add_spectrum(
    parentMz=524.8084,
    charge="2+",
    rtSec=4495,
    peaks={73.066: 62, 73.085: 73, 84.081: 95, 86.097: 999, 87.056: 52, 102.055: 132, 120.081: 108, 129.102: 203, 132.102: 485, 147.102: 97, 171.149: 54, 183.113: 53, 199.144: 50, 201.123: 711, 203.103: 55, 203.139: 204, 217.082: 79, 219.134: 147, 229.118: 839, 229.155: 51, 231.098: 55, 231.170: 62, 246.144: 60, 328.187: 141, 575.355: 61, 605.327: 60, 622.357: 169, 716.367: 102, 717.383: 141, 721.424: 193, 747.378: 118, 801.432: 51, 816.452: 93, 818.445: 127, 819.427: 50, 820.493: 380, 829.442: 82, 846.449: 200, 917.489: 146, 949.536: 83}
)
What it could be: {"VEVVKTFNL": "confident"}
Mods: none; Precursor error: +5.5 ppm; Bonds covered: 6 of 8; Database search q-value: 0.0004; Source protein: Histone deacetylase 2 (HDAC2, Q92769); Location: 286-294; Precursor neutral mass: 1047.602 Da; Residues the ladder does not order: K5-F7
What each peak is:
mz,ion
86.097,immonium L/I
229.118,b2
201.123,a2
132.102,y1
820.493,y7
721.424,y6
622.357,y5
328.187,b3
102.055,immonium E
120.081,immonium F
84.081,immonium K-NH3
949.536,y8
605.327,y5-NH3
246.144,y2
171.149,internal-VV-CO
87.056,immonium N
199.144,internal-VV

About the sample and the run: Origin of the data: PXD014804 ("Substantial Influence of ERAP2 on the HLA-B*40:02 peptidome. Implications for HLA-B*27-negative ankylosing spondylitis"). The biological source of the sample is Homo sapiens. Recorded for this sample: strain: HMy2.C1R transfected with HLA-B*40:02; material: B lymphoblastoid cells; extract: HLA class I-bound peptides (W6/32 immunoaffinity, acid elution). Was there a digestion step? No, the peptides were measured without protease treatment. Mass spectrometer: Q Exactive. Fragmentation method: HCD.